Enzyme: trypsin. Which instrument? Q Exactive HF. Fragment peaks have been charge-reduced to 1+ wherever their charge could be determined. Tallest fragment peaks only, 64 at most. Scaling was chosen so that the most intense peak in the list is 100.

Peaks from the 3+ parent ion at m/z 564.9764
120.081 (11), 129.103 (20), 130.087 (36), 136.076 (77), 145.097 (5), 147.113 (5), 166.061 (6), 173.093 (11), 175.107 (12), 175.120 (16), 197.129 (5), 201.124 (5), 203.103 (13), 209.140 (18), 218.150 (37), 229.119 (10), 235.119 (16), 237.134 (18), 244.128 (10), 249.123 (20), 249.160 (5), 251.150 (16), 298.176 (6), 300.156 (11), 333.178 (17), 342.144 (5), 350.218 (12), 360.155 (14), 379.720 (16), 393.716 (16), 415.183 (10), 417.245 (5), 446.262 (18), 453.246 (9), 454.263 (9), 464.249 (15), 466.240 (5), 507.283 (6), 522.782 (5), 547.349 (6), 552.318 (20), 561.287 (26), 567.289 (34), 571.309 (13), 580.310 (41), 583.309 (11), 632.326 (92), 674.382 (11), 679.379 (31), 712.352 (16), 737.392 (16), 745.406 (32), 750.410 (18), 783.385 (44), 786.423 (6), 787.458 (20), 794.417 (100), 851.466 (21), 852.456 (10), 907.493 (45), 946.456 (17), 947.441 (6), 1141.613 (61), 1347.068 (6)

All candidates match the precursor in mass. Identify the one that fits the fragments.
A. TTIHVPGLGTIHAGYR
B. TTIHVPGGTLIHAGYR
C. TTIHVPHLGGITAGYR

TTIHVPHLGGITAGYR (C). Match counts for b and y ions: 8 for A, 8 for B and 15 for C.

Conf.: very high, 99%
Labelled peaks: immonium Y (136.076), a2 (175.107), y1 (175.120), b2 (203.103), b3-H2O (298.176), IHV internal (350.218), b7++ (393.716), b4 (453.246), y4 (466.240), b10++ (507.283), y10++ (522.782), b5 (552.318), y5 (567.289), y11++ (571.309), y7 (737.392), b7 (786.423), y8 (794.417), y9 (907.493), y11 (1141.613)